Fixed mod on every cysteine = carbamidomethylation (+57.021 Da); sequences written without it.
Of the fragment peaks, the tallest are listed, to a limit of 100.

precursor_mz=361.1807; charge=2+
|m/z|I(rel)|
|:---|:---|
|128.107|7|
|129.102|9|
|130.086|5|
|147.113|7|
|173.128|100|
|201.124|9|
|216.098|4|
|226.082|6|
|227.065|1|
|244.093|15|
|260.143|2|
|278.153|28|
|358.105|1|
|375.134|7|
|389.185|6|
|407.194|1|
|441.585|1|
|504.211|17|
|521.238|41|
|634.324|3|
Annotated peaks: 147.113 = y1+ +K | 278.153 = y2+ +M | 407.194 = y3+ +E | 521.238 = y4+ +N | 634.324 = y5+ +I | 201.124 = b2+ +SI | 129.102 = y1-H2O+ | 130.086 = y1-NH3+ | 260.143 = y2-H2O+ | 389.185 = y3-H2O+ | 504.211 = y4-NH3+ | 173.128 = a2+ | 216.098 = int(NE-CO) | 226.082 = int(NE-H2O) | 244.093 = int(NE) | 375.134 = int(NEM)
Best hit: SINEMK - moderate or SLNEMK - very low

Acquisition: Biological source: Homo sapiens. Proteins were cut into peptides with trypsin. Precursors were fragmented using HCD.